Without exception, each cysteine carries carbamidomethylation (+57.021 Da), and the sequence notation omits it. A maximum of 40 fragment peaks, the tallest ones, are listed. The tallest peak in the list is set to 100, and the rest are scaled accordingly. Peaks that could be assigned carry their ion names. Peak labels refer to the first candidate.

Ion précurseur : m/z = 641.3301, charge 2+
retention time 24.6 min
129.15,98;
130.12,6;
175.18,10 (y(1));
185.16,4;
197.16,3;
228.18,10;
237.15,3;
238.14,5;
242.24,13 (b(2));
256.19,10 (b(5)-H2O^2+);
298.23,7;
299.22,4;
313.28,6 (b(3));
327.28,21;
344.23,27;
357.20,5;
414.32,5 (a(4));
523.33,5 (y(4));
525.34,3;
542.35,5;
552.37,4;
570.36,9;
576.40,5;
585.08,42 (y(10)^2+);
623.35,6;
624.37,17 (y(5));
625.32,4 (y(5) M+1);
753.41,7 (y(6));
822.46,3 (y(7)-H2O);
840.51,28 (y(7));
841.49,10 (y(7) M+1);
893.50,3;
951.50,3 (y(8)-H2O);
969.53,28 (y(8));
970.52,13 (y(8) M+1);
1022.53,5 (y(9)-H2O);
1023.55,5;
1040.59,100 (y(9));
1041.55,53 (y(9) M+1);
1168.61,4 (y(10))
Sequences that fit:
1) IKAESETSNFR 0.99
Modifications: none; Precursor mass error: +7.5 ppm; Share of listed intensity explained: 61%; Bonds covered: 8 of 10; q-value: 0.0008; Protein's organism: Trypanosoma brucei; Precursor neutral mass: 1280.646 Da; Order not shown by the fragments: S8-F10

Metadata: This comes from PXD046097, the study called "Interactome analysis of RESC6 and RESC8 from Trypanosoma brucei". Source species: Trypanosoma brucei. Conditions of this sample: strain: procyclic form 29-13; material: mitochondrial extract; extract: streptavidin pulldown of biotinylated proteins; genotype: RESC8-TurboID, RESC14 RNAi. Protein digestion was performed with trypsin. The spectra come from Orbitrap Fusion Lumos, and fragmentation was by HCD. Expect fragment mass errors of up to 0.5 m/z.